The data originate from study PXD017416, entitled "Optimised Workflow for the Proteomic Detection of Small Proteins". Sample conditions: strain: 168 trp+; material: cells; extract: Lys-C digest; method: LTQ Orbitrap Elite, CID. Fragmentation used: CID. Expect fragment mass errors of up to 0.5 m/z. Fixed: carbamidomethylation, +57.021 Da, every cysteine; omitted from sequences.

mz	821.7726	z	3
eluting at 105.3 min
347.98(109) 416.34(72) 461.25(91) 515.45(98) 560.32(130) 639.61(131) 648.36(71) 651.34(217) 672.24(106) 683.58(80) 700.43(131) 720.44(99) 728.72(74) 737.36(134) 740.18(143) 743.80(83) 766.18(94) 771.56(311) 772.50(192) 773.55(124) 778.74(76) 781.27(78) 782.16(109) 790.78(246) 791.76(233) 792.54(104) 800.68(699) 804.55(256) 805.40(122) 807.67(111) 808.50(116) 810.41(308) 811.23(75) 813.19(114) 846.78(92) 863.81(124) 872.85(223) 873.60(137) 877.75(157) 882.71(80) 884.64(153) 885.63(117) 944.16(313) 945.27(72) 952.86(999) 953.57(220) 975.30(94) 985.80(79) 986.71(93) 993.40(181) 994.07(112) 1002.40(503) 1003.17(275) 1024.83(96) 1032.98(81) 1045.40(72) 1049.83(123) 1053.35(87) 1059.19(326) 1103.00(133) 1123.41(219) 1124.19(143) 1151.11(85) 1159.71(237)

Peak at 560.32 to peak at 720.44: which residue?
Gap of 160.12 observed, consistent with residue mass 160.03 for cysteine (C) with carbamidomethylation.

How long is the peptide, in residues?
Residues: 23.

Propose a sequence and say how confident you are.
FAELVCSNSLRSNTLANAVGVLK (99%)

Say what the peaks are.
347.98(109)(b3) 416.34(72)(y4) 461.25(91)(b4) 515.45(98)(y5) 560.32(130)(b5) 639.61(131)(b11(2+)) 648.36(71)(?) 651.34(217)(?) 672.24(106)(y13(2+)) 683.58(80)(?) 700.43(131)(y7) 720.44(99)(b6) 728.72(74)(y14(2+)) 737.36(134)(?) 740.18(143)(b13(2+)) 743.80(83)(?) 766.18(94)(?) 771.56(311)(y8) 772.50(192)(y8 iso1) 773.55(124)(?) 778.74(76)(?) 781.27(78)(b14-18(2+)) 782.16(109)(?) 790.78(246)(?) 791.76(233)(?) 792.54(104)(?) 800.68(699)(?) 804.55(256)(?) 805.40(122)(?) 807.67(111)(?) 808.50(116)(?) 810.41(308)(?) 811.23(75)(?) 813.19(114)(?) 846.78(92)(b15(2+)) 863.81(124)(?) 872.85(223)(y17(2+)) 873.60(137)(b16-18(2+)) 877.75(157)(?) 882.71(80)(b16(2+)) 884.64(153)(y9) 885.63(117)(?) 944.16(313)(?) 945.27(72)(?) 952.86(999)(y18(2+)) 953.57(220)(?) 975.30(94)(b18(2+)) 985.80(79)(y10) 986.71(93)(?) 993.40(181)(?) 994.07(112)(?) 1002.40(503)(y19(2+)) 1003.17(275)(?) 1024.83(96)(b19(2+)) 1032.98(81)(?) 1045.40(72)(?) 1049.83(123)(?) 1053.35(87)(b20(2+)) 1059.19(326)(?) 1103.00(133)(?) 1123.41(219)(y21(2+)) 1124.19(143)(?) 1151.11(85)(?) 1159.71(237)(?)

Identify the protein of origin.
Methylenetetrahydrofolate--tRNA-(uracil-5-)-methyltransferase TrmFO (trmFO, P39815), residues 48 to 70.

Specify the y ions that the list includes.
y4, y5, y7, y8, y9, y10, y13, y14, y17, y18, y19 and y21.